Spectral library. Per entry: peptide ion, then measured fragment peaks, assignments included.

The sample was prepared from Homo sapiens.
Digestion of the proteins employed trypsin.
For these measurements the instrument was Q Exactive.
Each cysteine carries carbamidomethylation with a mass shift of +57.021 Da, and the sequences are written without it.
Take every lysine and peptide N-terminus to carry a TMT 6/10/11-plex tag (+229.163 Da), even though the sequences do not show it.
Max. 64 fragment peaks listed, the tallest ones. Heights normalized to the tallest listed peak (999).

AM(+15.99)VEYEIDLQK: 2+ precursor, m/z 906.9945
{110.063, 52}
{136.064, 23}
{173.150, 87}
{175.140, 17}
{186.152, 23}
{188.160, 76}
{207.314, 17}
{229.167, 19}
{230.170, 999} "tag ion"
{248.182, 21}
{273.212, 258} "a1"
{293.113, 19}
{301.207, 375} "b1"
{306.212, 21}
{312.155, 19}
{356.249, 71}
{376.275, 410} "y1"
{384.244, 274} "b2-CH4SO"
{429.303, 272}
{448.244, 106} "b2"
{455.318, 78}
{483.315, 133} "b3-CH4SO"
{487.307, 33} "y2-NH3"
{504.335, 219} "y2"
{519.310, 32} "a3"
{547.311, 18} "b3"
{558.339, 19}
{584.362, 59}
{612.354, 234} "b4-CH4SO"
{617.419, 476} "y3"
{648.352, 18}
{676.353, 77} "b4"
{715.429, 21}
{721.410, 26}
{732.444, 169} "y4"
{747.422, 32}
{775.419, 99} "b5-CH4SO"
{845.523, 99} "y5"
{875.349, 19}
{876.466, 85}
{904.466, 186} "b6-CH4SO"
{968.454, 60} "b6"
{974.572, 70} "y6"
{1017.542, 80} "b7-CH4SO"
{1132.573, 303} "b8-CH4SO"
{1137.639, 112} "y7"
{1191.660, 31}
{1196.562, 24} "b8"
{1245.647, 59}
{1266.678, 80} "y8"
{1348.715, 22} "y9-NH3"
{1365.735, 32} "y9"
{1373.711, 28} "b10-CH4SO"
{1391.743, 28}
{1448.767, 65}
{1519.809, 27}
{1577.883, 20}
{1590.831, 35}
{1591.883, 99}
{1592.843, 67}
{1662.950, 72}
{1706.934, 23}
{1730.957, 27}
{1748.987, 777}
Probability: 0.99

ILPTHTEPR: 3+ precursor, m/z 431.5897
{110.071, 999} "imm H"
{112.087, 23} "imm R-NH3"
{115.086, 21}
{140.082, 25}
{158.092, 32} "y1-NH3"
{173.150, 30}
{175.119, 164} "y1"
{175.156, 16}
{178.247, 118}
{181.097, 19}
{186.152, 18}
{188.159, 25}
{212.139, 20}
{221.103, 17} "int TH-H2O"
{229.167, 34}
{230.170, 441} "tag ion"
{239.114, 32} "int TH"
{246.127, 23}
{248.180, 35}
{255.145, 145} "y2-NH3"
{272.172, 403} "y2"
{273.212, 67}
{301.207, 120}
{304.720, 15}
{306.119, 20}
{308.194, 30}
{311.158, 30} "y5-H2O++"
{314.256, 20}
{315.259, 146} "a1"
{322.149, 15}
{322.192, 19}
{342.251, 73}
{342.271, 31}
{342.706, 22}
{343.254, 381} "b1"
{365.238, 49}
{376.276, 32}
{386.296, 17}
{393.233, 181}
{401.213, 15} "y3"
{403.257, 125}
{414.291, 20}
{427.339, 21}
{428.342, 44} "a2"
{455.335, 133}
{456.338, 457} "b2"
{478.322, 53}
{502.262, 145} "y4"
{506.317, 249}
{512.245, 27}
{553.392, 29} "b3"
{554.404, 89}
{589.403, 24}
{610.411, 41}
{621.310, 27} "y5-H2O"
{626.444, 38} "a4"
{636.428, 47} "b4-H2O"
{637.365, 23}
{639.321, 59} "y5"
{654.438, 89} "b4"
{698.436, 28}
{704.355, 16}
{740.366, 27} "y6"
{837.422, 23} "y7"
Probability: 0.99

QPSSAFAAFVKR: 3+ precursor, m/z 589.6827
{110.072, 62}
{112.087, 53} "imm R-NH3"
{120.081, 794} "imm F"
{132.141, 44}
{143.081, 49} "int AA"
{157.097, 48} "int PS-CO"
{171.076, 131}
{175.119, 373} "y1"
{175.156, 55}
{176.160, 209}
{185.092, 53} "int PS"
{188.160, 135}
{191.117, 52} "int AF-CO"
{200.103, 51}
{219.113, 65} "int AF"
{230.170, 997} "tag ion"
{247.197, 152}
{248.180, 72}
{254.113, 98} "int PSS-H2O"
{272.124, 49} "int PSS"
{290.150, 45} "int AFA"
{325.148, 49}
{330.234, 465} "a1"
{341.690, 77}
{343.161, 81} "int PSSA"
{358.229, 758} "b1"
{376.275, 50}
{425.280, 43} "y5++"
{472.343, 64}
{515.352, 117} "y2-NH3"
{593.322, 48}
{611.333, 87} "b4-H2O"
{614.422, 75} "y3-NH3"
{629.344, 124} "b4"
{672.391, 44} "a5"
{700.383, 319} "b5"
{718.482, 53}
{760.927, 42}
{761.496, 75} "y4-NH3"
{778.516, 95} "y4"
{804.958, 143}
{832.526, 65} "y5-NH3"
{847.454, 149} "b6"
{849.547, 101} "y5"
{903.559, 68} "y6-NH3"
{918.491, 88} "b7"
{920.591, 111} "y6"
{989.528, 75} "b8"
{1067.656, 82} "y7"
{1138.688, 49} "y8"
{1178.721, 45}
{1225.714, 68}
{1225.728, 64} "y9"
{1234.665, 44}
{1236.698, 42}
{1251.681, 121}
{1252.685, 258}
{1312.751, 117} "y10"
{1391.802, 64} "y11-H2O"
{1409.810, 999} "y11"
{1450.775, 41}
{1591.874, 54}
{1609.908, 314}
{1750.008, 48}
Probability: 0.99